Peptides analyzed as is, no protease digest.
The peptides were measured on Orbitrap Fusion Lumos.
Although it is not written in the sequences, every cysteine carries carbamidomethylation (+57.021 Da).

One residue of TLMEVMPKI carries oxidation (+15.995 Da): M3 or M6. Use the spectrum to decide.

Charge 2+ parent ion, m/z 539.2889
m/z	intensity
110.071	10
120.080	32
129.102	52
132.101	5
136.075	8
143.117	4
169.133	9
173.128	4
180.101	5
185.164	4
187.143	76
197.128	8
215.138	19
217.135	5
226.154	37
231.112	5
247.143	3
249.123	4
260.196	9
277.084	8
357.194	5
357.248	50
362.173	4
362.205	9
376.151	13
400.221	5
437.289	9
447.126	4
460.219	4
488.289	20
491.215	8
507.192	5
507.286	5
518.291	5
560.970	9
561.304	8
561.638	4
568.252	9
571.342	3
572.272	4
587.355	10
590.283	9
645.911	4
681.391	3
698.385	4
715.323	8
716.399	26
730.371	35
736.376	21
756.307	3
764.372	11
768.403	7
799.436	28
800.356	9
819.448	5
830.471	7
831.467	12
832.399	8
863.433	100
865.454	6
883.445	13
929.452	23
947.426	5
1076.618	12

The modified site is M3, giving TLM[Oxidation]EVMPKI. A fit to y4 at 488.289, y5 at 587.355 and y6 at 716.399 is obtained with M3 and not with M6.

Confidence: near certain, 99%
Fragment matches:
  132.10 y1
  187.14 a2
  197.13 b2-H2O
  215.14 b2
  226.15 int PK
  260.20 y2
  277.08 int M[Oxidation]E
  357.19 int MPK
  357.25 y3
  362.17 b3
  376.15 int M[Oxidation]EV
  488.29 y4
  491.22 b4
  507.19 int M[Oxidation]EVM
  507.29 parent-CH4SO²⁺
  572.27 b5-H2O
  587.36 y5
  590.28 b5
  698.39 y6-H2O
  716.40 y6
  799.44 y7-CH4SO
  863.43 y7
  929.45 b8-NH3